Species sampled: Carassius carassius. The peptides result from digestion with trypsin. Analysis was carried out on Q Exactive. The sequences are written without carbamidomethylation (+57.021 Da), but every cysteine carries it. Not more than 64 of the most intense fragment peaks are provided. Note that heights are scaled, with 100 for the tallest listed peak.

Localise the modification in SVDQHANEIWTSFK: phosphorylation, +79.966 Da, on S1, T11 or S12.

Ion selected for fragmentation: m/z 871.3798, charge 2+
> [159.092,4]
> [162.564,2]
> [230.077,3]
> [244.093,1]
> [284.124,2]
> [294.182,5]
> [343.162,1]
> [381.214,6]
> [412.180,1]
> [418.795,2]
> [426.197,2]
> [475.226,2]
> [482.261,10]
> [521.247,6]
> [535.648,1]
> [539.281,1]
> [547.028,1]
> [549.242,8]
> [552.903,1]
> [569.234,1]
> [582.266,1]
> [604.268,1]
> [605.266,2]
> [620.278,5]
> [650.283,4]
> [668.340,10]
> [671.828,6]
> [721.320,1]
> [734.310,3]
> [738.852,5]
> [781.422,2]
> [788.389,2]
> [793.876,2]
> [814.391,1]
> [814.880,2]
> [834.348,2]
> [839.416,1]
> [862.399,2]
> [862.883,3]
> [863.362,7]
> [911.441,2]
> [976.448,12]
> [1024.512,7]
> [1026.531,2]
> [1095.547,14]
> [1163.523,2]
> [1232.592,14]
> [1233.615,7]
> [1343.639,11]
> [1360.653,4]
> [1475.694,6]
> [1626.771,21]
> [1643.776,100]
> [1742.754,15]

The site turns out to be S1: S[Phospho]VDQHANEIWTSFK. Ion evidence (y4 at 482.261, y5 at 668.340 and y9 at 1095.547) fits S1, not T11. Checked against y4 at 482.261, y5 at 668.340 and y9 at 1095.547: S1 fits, no fit for S12.

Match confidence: almost certain, 99%
Fragment matches: 294.182 (y2), 381.214 (y3), 482.261 (y4), 668.340 (y5), 781.422 (y6), 1024.512 (y8), 1095.547 (y9), 1360.653 (y11), 1475.694 (y12), 1343.639 (y11-NH3), 671.828 (y11-H2O++), 284.124 (b3-H3PO4), 412.180 (b4-H3PO4), 549.242 (b5-H3PO4), 620.278 (b6-H3PO4), 863.362 (b8-H3PO4), 976.448 (b9-H3PO4), 244.093 (int. DQ), 343.162 (int. VDQ), 159.092 (imm W)